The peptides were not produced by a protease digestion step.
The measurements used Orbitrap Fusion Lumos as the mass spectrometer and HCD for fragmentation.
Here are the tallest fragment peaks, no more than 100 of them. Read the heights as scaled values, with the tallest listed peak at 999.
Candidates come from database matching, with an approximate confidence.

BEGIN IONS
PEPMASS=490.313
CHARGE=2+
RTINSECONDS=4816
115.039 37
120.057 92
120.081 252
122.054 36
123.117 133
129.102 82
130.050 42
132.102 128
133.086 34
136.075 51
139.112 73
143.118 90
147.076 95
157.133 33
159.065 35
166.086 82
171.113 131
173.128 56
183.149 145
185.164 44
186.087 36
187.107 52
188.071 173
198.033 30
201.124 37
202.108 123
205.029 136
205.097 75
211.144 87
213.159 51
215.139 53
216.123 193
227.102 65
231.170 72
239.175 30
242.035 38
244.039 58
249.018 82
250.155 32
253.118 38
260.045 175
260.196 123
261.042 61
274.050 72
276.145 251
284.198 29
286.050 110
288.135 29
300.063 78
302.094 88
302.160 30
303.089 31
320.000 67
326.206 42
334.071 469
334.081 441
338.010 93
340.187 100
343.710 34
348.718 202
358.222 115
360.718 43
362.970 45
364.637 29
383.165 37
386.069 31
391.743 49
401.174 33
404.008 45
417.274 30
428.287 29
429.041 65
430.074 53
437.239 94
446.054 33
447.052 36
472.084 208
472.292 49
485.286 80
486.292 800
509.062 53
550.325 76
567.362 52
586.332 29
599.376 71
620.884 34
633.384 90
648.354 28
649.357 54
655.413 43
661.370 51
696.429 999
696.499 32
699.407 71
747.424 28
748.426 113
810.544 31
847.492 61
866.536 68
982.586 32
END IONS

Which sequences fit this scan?
  LGIPLPEIK (99%)

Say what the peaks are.
129.102 = y1-H2O, 143.118 = a2, 171.113 = b2, 260.196 = y2, 284.198 = b3, 340.187 = internal LPE, 348.718 = y6++, 437.239 = internal PLPE, 486.292 = y4, 550.325 = internal PLPEI, 599.376 = y5, 696.429 = y6, 866.536 = y8

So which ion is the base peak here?
You are looking at y6 at m/z 696.429, which corresponds to the last 6 residues (PLPEIK), charge 1+.

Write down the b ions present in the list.
b2 and b3.

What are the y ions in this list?
y2, y4, y5, y6 and y8.

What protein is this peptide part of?
Carbamoyl-phosphate synthase [ammonia], mitochondrial (CPS1, P31327), residues 743 to 751.